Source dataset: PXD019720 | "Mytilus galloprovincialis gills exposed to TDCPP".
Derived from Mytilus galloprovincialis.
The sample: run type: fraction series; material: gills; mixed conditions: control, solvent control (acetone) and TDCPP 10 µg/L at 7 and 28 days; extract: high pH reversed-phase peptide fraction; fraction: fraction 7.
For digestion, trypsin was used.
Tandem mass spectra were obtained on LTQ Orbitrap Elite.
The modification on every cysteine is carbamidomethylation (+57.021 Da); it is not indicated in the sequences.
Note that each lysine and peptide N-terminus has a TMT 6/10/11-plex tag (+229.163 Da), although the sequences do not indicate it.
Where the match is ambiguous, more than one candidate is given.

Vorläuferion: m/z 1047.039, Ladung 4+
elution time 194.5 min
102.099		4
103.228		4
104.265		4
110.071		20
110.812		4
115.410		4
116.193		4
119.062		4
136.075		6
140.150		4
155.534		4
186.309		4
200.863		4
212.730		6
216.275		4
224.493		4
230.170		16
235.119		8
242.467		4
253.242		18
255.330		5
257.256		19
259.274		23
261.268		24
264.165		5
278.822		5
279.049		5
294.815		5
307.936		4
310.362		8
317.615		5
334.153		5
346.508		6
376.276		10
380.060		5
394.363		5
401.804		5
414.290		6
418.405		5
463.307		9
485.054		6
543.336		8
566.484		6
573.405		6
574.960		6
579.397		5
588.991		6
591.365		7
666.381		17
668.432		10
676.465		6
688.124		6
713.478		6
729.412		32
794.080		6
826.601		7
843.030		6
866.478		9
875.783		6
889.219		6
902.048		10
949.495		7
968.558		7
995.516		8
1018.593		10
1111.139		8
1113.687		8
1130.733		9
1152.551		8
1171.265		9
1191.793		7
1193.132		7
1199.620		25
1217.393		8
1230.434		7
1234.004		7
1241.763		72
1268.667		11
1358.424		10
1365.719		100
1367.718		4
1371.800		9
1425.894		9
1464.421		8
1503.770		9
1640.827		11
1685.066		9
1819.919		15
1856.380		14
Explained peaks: 1365.719 -> y10, 729.412 -> b4, 110.071 -> immonium H, 230.170 -> whole tag, 1268.667 -> y9, 376.276 -> y1, 463.307 -> y2, 866.478 -> b5, 995.516 -> b6, 543.336 -> b3, 968.558 -> y6, 591.365 -> y3, 136.075 -> immonium Y, 414.290 -> b2
Interpretation: IAEWHEYINALAPSDTPEVFGLHPNADITYQSK (confidence 90%)
Formula: C186[13C]8H288N44[15N]2O57; Calculated mass: 4184.1261 Da; Matched intensity: 28%; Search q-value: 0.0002; Source protein: Dynein heavy chain, axonemal (MGAL_10B002493, A0A8B6FN07); Location: 3636-3668; Organism: Mytilus galloprovincialis; Residues the ladder does not order: I1-A2, Y7-H23, N25-D27, I28-Y30